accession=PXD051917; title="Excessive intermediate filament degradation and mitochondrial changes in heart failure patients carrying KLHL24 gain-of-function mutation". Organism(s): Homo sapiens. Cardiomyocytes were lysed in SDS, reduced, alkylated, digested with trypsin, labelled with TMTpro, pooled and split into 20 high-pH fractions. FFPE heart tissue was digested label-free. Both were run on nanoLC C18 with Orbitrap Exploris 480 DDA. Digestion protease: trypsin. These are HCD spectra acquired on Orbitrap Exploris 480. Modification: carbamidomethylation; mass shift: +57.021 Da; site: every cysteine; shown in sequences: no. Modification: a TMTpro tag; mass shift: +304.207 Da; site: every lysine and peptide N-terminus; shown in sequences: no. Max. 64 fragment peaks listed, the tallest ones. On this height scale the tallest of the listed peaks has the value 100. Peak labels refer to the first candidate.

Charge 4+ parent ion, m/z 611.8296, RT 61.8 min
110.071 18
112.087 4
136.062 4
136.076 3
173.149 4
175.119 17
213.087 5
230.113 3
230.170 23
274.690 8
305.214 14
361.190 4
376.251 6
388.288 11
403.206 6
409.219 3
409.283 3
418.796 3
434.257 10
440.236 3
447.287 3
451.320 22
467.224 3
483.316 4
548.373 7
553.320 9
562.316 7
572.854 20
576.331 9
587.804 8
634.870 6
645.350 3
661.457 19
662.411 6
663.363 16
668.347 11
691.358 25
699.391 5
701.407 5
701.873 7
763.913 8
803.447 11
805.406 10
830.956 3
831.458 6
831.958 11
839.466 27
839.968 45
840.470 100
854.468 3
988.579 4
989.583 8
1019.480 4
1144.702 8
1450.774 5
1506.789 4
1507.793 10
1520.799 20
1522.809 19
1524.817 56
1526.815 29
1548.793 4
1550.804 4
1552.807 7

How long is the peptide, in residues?
Length: 15 residues.

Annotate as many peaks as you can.
* 175.119 = y1+ +R
* 440.236 = y3+ +HQ
* 553.320 = y4+ +L
* 668.347 = y5+ +D
* 805.406 = y6+ +H
* 403.206 = y6++
* 418.796 = b2++ +KV
* 483.316 = b3++ +E
* 634.870 = b6++ +TSD
* 699.391 = b7++ +E
* 1526.815 = b8+ +E
* 763.913 = b8++
* 110.071 = immonium H
* 112.087 = immonium R-NH3
* 305.214 = cleaved tag

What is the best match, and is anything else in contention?
KVETSDEEIHDLHQR (99%)

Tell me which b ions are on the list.
b2, b3, b6, b7 and b8.

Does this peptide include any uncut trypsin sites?
Number missed: 1, directly after K1.